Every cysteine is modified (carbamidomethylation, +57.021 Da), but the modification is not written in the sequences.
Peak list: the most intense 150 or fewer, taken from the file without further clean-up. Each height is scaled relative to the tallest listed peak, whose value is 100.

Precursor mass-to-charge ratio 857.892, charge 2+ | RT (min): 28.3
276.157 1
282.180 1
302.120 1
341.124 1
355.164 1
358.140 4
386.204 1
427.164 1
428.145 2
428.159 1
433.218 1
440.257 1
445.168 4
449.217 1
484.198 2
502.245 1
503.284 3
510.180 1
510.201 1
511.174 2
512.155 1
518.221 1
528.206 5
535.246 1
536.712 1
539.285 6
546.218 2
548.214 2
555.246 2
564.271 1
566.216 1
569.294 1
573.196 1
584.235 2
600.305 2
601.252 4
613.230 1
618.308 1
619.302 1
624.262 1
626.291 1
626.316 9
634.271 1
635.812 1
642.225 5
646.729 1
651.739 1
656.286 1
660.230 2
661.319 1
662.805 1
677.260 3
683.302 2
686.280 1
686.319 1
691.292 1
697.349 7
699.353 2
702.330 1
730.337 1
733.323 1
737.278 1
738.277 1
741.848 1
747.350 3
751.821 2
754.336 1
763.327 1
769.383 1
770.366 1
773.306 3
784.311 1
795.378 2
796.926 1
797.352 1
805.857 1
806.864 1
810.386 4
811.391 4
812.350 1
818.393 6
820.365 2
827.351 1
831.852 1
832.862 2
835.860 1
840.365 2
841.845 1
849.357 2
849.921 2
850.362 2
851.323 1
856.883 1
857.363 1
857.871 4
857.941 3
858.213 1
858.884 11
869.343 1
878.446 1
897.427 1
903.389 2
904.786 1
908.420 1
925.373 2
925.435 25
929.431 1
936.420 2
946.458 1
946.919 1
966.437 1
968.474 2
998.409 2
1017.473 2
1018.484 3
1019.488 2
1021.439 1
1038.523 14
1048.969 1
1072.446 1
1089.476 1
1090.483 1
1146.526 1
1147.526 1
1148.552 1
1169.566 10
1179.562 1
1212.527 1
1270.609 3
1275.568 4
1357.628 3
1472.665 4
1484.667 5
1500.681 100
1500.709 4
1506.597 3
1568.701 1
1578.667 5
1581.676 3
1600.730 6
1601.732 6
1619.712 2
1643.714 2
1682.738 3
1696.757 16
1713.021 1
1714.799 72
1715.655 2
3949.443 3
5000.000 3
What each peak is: 539.285 (y_5); 626.316 (y_6); 697.349 (y_7); 925.435 (y_9); 1038.523 (y_10); 1169.566 (y_11); 1270.609 (y_12); 635.812 (y_12++); 1357.628 (y_13); 1472.665 (y_14); 1600.730 (y_15); 358.140 (b_3); 445.168 (b_4); 546.218 (b_5); 677.260 (b_6); 1089.476 (b_10); 908.420 (y_9-NH3); 427.164 (b_4-H2O); 428.145 (b_4-NH3); 528.206 (b_5-H2O); 660.230 (b_6-NH3); 773.306 (b_7-NH3); 1072.446 (b_10-NH3); 518.221 (a_5); 1090.483 (b_10 M+1); 1601.732 (y_15 M+1)
Sequences that fit:
1) NQDSTMINNASGTYAK (prob. 0.99)
PTMs: none
Molecular formula: C69H111N21O28S

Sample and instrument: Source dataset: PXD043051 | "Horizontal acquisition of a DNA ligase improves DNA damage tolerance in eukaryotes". organism=Adineta vaga. Sample details: material: whole animal soluble protein extract. enzyme=trypsin. The peptides were measured on timsTOF Pro.